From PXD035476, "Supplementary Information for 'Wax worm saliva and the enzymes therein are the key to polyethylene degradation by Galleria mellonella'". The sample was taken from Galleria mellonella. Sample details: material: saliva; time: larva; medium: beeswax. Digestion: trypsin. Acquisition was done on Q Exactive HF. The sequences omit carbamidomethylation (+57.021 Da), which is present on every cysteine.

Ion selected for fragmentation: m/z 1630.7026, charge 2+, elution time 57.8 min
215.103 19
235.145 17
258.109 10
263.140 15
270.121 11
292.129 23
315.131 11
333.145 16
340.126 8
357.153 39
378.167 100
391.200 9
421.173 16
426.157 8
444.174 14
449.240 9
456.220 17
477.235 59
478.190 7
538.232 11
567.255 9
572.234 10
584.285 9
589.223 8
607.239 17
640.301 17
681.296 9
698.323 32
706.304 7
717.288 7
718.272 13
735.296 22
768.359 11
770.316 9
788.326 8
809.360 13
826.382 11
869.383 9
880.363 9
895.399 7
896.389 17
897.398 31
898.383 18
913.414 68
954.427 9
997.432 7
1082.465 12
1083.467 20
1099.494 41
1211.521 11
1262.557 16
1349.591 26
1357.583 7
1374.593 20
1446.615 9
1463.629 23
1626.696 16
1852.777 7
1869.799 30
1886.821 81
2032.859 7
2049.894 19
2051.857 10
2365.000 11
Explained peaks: 378.167 -> b3; 1886.821 -> y15; 913.414 -> y8; 477.235 -> b4; 1099.494 -> y9; 357.153 -> y3; 698.323 -> y6; 897.398 -> b7; 1869.799 -> y15-NH3; 1349.591 -> y11; 292.129 -> internal-YQ; 1463.629 -> y12; 1374.593 -> b11; 1083.467 -> b9; 215.103 -> b2; 2049.894 -> y16; 456.220 -> y4; 235.145 -> internal-VY-CO; 896.389 -> y8-NH3; 640.301 -> b5; 421.173 -> internal-YQE; 1262.557 -> y10; 1626.696 -> y13; 263.140 -> internal-VY; 444.174 -> internal-QEGE; 809.360 -> y7-NH3; 1082.465 -> y9-NH3; 826.382 -> y7; 315.131 -> internal-QEG; 768.359 -> b6; 270.121 -> y2; 538.232 -> internal-PYYN; 1211.521 -> b10; 258.109 -> internal-QE; 567.255 -> y5-NH3; 954.427 -> b8; 1446.615 -> y12-NH3; 449.240 -> a4; 681.296 -> y6-NH3; 584.285 -> y5; 391.200 -> internal-VYQ; 340.126 -> y3-NH3; 788.326 -> internal-PYYNSY; 2032.859 -> y16-NH3
Best match: DVYVYQEGEQYPYYNSYWSQNQVSNH, almost certain, 99%
Modifications: none | Formula: C148H194N36O49 | Calculated monoisotopic mass: 3259.3795 Da | Bonds covered: 22 of 25 | Protein's organism: Galleria mellonella | Measured neutral mass: 3259.391 Da